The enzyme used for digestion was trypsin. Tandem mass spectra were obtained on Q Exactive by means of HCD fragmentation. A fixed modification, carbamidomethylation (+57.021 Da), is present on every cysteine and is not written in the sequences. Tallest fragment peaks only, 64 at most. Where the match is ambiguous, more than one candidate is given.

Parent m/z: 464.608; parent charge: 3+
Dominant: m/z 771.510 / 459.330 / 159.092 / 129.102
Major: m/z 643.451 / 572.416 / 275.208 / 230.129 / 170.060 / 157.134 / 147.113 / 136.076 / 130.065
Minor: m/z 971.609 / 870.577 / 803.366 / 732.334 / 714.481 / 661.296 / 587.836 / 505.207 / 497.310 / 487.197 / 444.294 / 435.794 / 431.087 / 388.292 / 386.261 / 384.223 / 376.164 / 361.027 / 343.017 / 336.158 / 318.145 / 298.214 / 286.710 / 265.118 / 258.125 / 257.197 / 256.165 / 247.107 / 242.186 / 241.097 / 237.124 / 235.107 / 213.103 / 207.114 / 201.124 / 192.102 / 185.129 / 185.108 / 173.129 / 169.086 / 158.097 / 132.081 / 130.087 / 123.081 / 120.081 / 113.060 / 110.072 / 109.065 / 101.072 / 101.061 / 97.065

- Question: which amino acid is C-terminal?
  K (lysine).

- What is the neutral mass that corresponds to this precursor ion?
  Evaluating 3 × (m/z − 1.00728) gives 1390.802 Da.

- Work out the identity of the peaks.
  147.113 (y1) | 275.208 (y2) | 388.292 (y3) | 459.330 (y4) | 572.416 (y5) | 286.710 (y5^2) | 643.451 (y6) | 714.481 (y7) | 771.510 (y8) | 386.261 (y8^2) | 870.577 (y9) | 435.794 (y9^2) | 258.125 (b2) | 129.102 (y1-H2O) | 130.087 (y1-NH3) | 257.197 (y2-H2O) | 230.129 (a2) | 157.134 (internal-AI-CO) | 173.129 (internal-TV-CO) | 185.129 (internal-AI) | 201.124 (internal-TV) | 207.114 (internal-AY-CO) | 235.107 (internal-AY) | 237.124 (internal-YT-CO) | 242.186 (internal-IK) | 247.107 (internal-YT-H2O) | 256.165 (internal-AAI) | 265.118 (internal-YT) | 298.214 (internal-IAI) | 318.145 (internal-AYT-H2O) | 336.158 (internal-AYT) | 136.076 (imm(Y)) | 159.092 (imm(W))

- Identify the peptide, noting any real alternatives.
  WAYTVGAAIAIKK
Match confidence: 0.99

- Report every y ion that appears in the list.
  y1, y2, y3, y4, y5, y6, y7, y8 and y9.

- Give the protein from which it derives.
  GGGtGRT protein (ANACAC_01373, B0MCT1, Anaerostipes caccae), residues 57 to 69.